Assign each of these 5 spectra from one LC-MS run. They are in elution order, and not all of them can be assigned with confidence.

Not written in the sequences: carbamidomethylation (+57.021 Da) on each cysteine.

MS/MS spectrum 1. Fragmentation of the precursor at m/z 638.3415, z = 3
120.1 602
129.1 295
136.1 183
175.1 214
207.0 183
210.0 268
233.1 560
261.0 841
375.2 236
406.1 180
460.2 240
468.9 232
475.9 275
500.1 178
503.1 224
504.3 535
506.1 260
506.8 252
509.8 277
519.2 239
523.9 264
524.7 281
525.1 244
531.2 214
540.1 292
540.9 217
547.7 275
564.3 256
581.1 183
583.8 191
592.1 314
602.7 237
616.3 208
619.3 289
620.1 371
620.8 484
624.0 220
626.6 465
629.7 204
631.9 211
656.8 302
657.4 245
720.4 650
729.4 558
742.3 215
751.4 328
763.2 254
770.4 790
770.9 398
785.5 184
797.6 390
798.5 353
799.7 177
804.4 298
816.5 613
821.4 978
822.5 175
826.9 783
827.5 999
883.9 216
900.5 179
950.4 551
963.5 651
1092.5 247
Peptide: unidentified

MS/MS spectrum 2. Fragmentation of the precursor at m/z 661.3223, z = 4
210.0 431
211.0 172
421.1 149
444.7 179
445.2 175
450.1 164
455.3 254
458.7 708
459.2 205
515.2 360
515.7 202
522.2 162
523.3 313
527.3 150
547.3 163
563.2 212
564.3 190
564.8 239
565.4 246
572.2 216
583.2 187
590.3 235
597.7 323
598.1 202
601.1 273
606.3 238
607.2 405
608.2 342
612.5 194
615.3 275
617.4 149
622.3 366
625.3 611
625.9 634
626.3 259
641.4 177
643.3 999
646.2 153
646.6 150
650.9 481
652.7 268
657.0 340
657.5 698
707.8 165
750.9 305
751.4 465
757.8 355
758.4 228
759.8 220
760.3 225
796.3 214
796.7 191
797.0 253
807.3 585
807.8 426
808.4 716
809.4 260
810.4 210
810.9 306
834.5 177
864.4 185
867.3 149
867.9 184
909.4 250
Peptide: [Carbamyl]-VLHEAEGHIVTCETNTGEVYRGK
Confidence: 75%
Assigned peaks:
523.3	y4
622.3	y5
751.4	y6
808.4	y7
909.4	y8
455.3	y8 2+
757.8	y13 2+
807.3	y14 2+
864.4	y15 2+
522.2	b4
458.7	b8 2+
515.2	b9 2+
564.8	b10 2+
615.3	b11 2+
759.8	b13 2+
810.9	b14 2+
867.3	b15 2+
750.9	y20 3+ or b13-H2O 2+
657.0	p-H2O 4+
809.4	y7 M+1

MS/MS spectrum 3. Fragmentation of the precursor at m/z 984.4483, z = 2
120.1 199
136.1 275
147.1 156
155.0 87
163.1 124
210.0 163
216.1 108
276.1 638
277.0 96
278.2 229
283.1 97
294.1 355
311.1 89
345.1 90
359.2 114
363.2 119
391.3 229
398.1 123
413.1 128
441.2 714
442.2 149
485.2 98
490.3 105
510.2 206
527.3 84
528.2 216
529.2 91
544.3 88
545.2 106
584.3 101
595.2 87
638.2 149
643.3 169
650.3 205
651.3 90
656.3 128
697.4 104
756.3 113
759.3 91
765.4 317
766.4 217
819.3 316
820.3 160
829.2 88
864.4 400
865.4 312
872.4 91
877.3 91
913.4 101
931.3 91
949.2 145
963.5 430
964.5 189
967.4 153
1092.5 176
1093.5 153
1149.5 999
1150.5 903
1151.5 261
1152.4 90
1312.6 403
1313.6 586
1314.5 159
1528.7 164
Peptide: [Carbamyl]-SYFSQYGEVVDCVIMK
Confidence: 90%
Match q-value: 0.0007
Assigned peaks:
147.1	y1
278.2	y2
391.3	y3
490.3	y4
650.3	y5
765.4	y6
864.4	y7
963.5	y8
1092.5	y9
1149.5	y10
1312.6	y11
294.1	b2
441.2	b3
528.2	b4
656.3	b5
819.3	b6
276.1	b2-H2O
510.2	b4-H2O
638.2	b5-H2O
413.1	a3
120.1	F immonium
136.1	Y immonium
442.2	b3 M+1
529.2	b4 M+1
651.3	y5 M+1
820.3	b6 M+1
964.5	y8 M+1
1093.5	y9 M+1
1150.5	y10 M+1

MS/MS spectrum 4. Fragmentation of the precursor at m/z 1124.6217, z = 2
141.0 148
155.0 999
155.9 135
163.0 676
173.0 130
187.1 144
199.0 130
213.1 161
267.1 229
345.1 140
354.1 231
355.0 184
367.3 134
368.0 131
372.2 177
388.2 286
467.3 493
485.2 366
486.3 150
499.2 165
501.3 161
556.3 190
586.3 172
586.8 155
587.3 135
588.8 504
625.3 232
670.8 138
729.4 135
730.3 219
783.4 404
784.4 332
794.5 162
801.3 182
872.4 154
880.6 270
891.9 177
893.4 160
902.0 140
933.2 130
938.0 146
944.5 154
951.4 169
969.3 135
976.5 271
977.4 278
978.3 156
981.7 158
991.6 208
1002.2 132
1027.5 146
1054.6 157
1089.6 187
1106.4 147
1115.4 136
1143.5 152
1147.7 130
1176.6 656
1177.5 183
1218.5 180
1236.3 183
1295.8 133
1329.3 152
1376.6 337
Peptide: [Carbamyl]-QVTITGSAASISLAQYLINVR
Confidence: 90%
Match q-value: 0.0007
Assigned peaks:
388.2	y3
501.3	y4
976.5	y8
1089.6	y9
1176.6	y10
588.8	y10 2+
1376.6	y12
372.2	b3
485.2	b4
586.3	b5
730.3	b7
801.3	b8
872.4	b9
354.1	b3-H2O
467.3	b4-H2O
625.3	b6-H2O
783.4	b8-H2O
1054.6	b11-H2O
1115.4	p-H2O 2+
486.3	b4 M+1
1177.5	y10 M+1

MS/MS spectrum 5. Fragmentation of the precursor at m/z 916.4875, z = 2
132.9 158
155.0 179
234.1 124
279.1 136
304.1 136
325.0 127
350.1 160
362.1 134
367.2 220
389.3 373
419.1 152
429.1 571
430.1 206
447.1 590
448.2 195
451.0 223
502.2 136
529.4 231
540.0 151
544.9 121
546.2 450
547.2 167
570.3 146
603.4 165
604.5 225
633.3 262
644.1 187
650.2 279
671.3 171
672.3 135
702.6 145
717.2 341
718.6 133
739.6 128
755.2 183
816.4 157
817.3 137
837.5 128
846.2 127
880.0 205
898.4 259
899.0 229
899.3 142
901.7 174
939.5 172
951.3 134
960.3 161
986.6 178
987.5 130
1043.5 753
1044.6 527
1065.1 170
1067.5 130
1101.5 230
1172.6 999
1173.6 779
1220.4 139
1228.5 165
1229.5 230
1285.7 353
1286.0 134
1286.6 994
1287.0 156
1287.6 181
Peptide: [Carbamyl]-MDTGVIEGGLNVTLTIR
Confidence: 55%
Assigned peaks:
389.3	y3
502.2	y4
603.4	y5
816.4	y7
986.6	y9
1043.5	y10
1172.6	y11
1285.7	y12
547.2	b5
846.2	b8
1229.5	b12
987.5	y9 M+1
1044.6	y10 M+1
1173.6	y11 M+1

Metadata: The material is from Homo sapiens. Digestion protease: trypsin. Spectra from Orbitrap Fusion Lumos, fragmentation method HCD. Fragments were measured at unit resolution, so match them within 0.5 m/z.